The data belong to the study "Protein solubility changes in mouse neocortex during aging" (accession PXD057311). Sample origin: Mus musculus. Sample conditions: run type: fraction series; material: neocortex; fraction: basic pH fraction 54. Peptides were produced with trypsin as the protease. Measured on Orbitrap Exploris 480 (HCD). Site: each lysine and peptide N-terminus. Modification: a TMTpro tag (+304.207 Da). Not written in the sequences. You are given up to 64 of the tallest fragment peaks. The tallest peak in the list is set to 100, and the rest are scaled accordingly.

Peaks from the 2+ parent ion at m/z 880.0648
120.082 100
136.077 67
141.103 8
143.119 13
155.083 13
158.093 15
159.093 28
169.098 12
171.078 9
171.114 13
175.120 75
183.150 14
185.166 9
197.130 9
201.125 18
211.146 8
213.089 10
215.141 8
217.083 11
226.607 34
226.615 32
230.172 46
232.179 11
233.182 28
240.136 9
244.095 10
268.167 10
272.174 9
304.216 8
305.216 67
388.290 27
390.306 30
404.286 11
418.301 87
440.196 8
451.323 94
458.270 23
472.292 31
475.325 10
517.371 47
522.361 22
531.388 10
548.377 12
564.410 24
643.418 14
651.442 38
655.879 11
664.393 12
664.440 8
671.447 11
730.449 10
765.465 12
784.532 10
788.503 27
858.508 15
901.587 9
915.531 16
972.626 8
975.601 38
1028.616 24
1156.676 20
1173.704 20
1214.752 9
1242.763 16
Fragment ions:
ion	m/z
immonium W	159.093
int. PGL	268.167
cleaved tag	305.216
a1	390.306
b1	418.301
y1	451.323
b2	517.371
y2	522.361
b4	671.447
y4	765.465
b5	784.532
y6	975.601
y9	1242.763
Peptide call: IVPGLPLGWAK [very high, 99%]
Modified residues: only the fixed ones
Chemical formula: C73[13C]14H141N15[15N]4O18
Calculated mass: 1758.1053 Da
Precursor mass error: +5.5 ppm
Intensity explained: 32%
Organism: Mus musculus
Stretches of unproven order: P3-G4, P6-L7, G8-W9